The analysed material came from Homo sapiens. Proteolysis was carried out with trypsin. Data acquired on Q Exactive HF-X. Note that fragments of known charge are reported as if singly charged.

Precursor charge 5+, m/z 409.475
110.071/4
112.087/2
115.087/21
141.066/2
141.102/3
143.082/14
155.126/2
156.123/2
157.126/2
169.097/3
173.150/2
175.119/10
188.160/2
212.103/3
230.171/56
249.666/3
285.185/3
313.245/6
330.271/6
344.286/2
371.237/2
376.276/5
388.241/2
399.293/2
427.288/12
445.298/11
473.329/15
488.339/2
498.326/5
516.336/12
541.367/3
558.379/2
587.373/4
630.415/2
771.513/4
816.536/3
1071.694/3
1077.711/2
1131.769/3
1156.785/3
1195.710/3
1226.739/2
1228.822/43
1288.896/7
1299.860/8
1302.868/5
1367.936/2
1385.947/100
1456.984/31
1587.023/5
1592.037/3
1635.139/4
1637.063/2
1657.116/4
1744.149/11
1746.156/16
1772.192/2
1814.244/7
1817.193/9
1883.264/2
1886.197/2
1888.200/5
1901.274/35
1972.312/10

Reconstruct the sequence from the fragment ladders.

Precursor record: m/z 409.475 | charge 5+ | neutral mass 2042.339 Da.

y ions: C-terminus first, starting mass water plus a proton (19.018):
y1 376.276: +357.258 = K(+229.16)
y2 473.329: +97.053 = P
y(n) 1288.896: +815.567 = residues not identified by this step
y(n) 1385.947: +97.051 = P
y(n) 1456.984: +71.037 = A
y(n) 1814.244: +357.260 = K(+229.16)
y(n) 1901.274: +87.030 = S
y(n) 1972.312: +71.038 = A
Step from the final y ion to the whole peptide (MH+): 71.03 = A

b ladder, starting at 1.007 for a proton, read from the N-terminus:
b2 143.082: +142.075 = a mass that would fit A + A
b4 587.373: +444.291 = a gap that fits K(+229.16) + S (order open)

The steps fix AASK(+229.16)AP<gap 815.567>PK(+229.16), where a mass stands for residues that they leave open.

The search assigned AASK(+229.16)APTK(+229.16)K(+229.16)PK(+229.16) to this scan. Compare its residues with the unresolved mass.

815.567: TK(+229.16)K(+229.16), 815.563 by calculation
The whole peptide comes to 2042.339 Da, against 2042.339 measured.

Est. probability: 0.99
Marked peaks:
m/z 376.276: y1
m/z 473.329: y2
m/z 1288.896: y5
m/z 1385.947: y6
m/z 1456.984: y7
m/z 1814.244: y8
m/z 1901.274: y9
m/z 1972.312: y10
m/z 143.082: b2
m/z 587.373: b4
m/z 1367.936: y6-H2O
m/z 1883.264: y9-H2O
m/z 212.103: b3-H2O
m/z 285.185: b4-H2O++
m/z 115.087: a2
m/z 141.102: int(AP-CO)
m/z 169.097: int(AP)
m/z 427.288: int(SK(+229.16)-H2O)
m/z 445.298: int(SK(+229.16))
m/z 498.326: int(ASK(+229.16)-H2O)
m/z 516.336: int(ASK(+229.16))
m/z 230.171: tag ion